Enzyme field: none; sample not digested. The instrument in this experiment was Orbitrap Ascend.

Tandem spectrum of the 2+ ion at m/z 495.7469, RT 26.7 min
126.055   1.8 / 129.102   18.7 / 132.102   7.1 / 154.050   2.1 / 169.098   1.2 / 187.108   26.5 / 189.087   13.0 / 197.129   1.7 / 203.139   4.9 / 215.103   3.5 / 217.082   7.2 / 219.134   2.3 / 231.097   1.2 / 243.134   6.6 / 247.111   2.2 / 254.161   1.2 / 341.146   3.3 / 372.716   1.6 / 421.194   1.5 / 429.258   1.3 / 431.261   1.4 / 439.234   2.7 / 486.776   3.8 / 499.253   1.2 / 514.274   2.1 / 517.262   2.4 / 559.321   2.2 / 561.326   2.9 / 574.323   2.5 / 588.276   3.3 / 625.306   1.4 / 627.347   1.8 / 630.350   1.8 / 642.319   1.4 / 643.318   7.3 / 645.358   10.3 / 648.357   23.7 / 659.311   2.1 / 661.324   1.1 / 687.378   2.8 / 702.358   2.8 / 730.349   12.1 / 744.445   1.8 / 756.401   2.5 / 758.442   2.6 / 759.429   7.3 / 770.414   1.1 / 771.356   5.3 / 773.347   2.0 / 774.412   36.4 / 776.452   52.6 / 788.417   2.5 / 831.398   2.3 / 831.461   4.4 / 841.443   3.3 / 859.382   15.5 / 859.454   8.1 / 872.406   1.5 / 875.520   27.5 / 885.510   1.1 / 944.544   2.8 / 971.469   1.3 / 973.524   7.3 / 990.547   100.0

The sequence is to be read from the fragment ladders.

Neutral mass 989.479 Da (precursor m/z 495.7469, 2+).

y series, read from the C-terminus, beginning at water plus a proton (19.018):
y1 132.102: +113.084 = L/I
y ion 559.321: +427.219 = a gap that this step does not resolve
y ion 687.378: +128.057 = Q
y ion 774.412: +87.034 = S
Beyond the last y ion, up to the whole peptide (MH+): 216.07 = a gap that fits C + L/I, or D + T, or E + S (order open)

Start at 1.007 (a proton) and follow the b series from the N-terminus:
b2 217.082: +216.075 = a gap that fits C + L/I, or D + T, or E + S (order open)
b ion 588.276: +371.194 = a gap that this step does not resolve
b ion 659.311: +71.035 = A
b ion 730.349: +71.038 = A
From the final b ion to the whole peptide (MH+ minus water): 242.13 = a gap that fits E + L/I, or K + N (order open)

Given the precursor mass, the b ion at 588.276 and the y ion at 559.321 break bonds that are 156.10 apart: R
Given the precursor mass, the b ion at 730.349 and the y ion at 132.102 break bonds that are 129.04 apart: E

That gives <gap 216.075>SQRAAEL; these steps do not settle the rest. L stands for leucine or isoleucine, which have the same mass.

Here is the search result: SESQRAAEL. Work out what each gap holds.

Gap 216.075 -> SE (216.075)
The whole peptide comes to 989.478 Da, against 989.479 measured.

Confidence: confident
Interpreted peaks:
132.102: y1
559.321: y5
687.378: y6
774.412: y7
217.082: b2
588.276: b5
659.311: b6
730.349: b7
243.134: y2-H2O
756.401: y7-H2O
421.194: b8-H2O²⁺
189.087: a2
702.358: a7
Looks chimeric with: DVKSKTEAL [z=2] - y2 203.139, b2 215.103, y5 561.326, y6 648.357, y7 776.452, b7 788.417, b8 859.454, y8 875.520